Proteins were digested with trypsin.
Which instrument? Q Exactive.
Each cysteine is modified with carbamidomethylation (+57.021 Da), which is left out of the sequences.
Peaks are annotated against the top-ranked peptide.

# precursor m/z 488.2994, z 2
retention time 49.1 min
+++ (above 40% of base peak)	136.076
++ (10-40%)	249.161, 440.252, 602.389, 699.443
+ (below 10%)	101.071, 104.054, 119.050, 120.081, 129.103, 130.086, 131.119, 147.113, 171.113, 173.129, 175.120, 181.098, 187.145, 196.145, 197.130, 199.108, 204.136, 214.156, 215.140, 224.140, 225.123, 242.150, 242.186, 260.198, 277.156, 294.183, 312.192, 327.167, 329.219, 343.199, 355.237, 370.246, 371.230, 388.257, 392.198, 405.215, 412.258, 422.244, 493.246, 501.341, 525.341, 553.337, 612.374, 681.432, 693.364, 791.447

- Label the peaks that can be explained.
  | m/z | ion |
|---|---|
| 101.071 | imm. Q |
| 129.103 | y1-18 |
| 130.086 | y1-17 |
| 136.076 | imm. Y |
| 147.113 | y1 |
| 171.113 | int. PT-28 |
| 181.098 | int. PT-18 |
| 187.145 | int. TL-28 |
| 197.130 | int. TL-18 |
| 199.108 | int. PT |
| 214.156 | int. LQ-28 |
| 215.140 | int. TL |
| 242.150 | int. LQ |
| 242.186 | y2-18 |
| 249.161 | a2 |
| 260.198 | y2 |
| 277.156 | b2 |
| 294.183 | int. LPT-18 |
| 312.192 | int. LPT |
| 343.199 | int. TLQ |
| 355.237 | int. LQL |
| 370.246 | y3-18 |
| 371.230 | y3-17 |
| 388.257 | y3 |
| 440.252 | int. PTLQ |
| 501.341 | y4 |
| 553.337 | int. PTLQL |
| 602.389 | y5 |
| 681.432 | y6-18 |
| 699.443 | y6 |

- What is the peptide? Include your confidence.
  YLPTLQLK, confident, 99%

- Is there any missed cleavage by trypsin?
  No missed sites.

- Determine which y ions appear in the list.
  y1, y2, y3, y4, y5 and y6.

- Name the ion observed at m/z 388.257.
  m/z 388.257, ion y3, the last 3 residues (QLK), charge 1+.

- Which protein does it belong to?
  V-type ATP synthase subunit D (FUT82_04625, A0AAE6IT00, Treponema phagedenis), residues 23 to 30 (shared; other genes: 2).